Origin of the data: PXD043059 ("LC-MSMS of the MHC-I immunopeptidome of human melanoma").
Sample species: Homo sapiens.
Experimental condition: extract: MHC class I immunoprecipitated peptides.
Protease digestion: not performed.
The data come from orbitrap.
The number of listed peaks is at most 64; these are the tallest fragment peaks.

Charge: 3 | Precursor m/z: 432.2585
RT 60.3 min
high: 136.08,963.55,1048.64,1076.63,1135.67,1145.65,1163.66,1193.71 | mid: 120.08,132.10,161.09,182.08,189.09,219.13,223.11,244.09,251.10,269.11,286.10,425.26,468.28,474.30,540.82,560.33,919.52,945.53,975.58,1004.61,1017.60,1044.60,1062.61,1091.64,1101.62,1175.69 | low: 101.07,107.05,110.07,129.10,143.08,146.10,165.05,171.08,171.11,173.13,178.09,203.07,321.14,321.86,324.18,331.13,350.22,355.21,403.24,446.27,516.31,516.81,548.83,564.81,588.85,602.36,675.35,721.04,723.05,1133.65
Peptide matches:
1) TPRLPQRNLSL: high
Mods: none | Chemical formula: C56H99N19O16 | Theoretical neutral mass: 1293.7517 Da | Explained intensity: 53% | Protein match: WAS/WASL-interacting protein family member 1 (WIPF1, O43516) | Residues: 331-341 | Organism: Homo sapiens | Observed mass: 1293.754 Da
Ions assigned: 101.07 (imm. Q) | 132.10 (y1+) | 171.11 (a2+) | 219.13 (y2+) | 355.21 (b3+) | 425.26 (b7++) | 548.83 (y9++) | 588.85 (y10-NH3++) | 602.36 (y5+) | 945.53 (b8-H2O+) | 963.55 (b8+) | 1048.64 (a9+) | 1076.63 (b9+) | 1135.67 (a10+) | 1145.65 (b10-H2O+) | 1163.66 (b10+) | 1175.69 (y10-H2O+) | 1193.71 (y10+)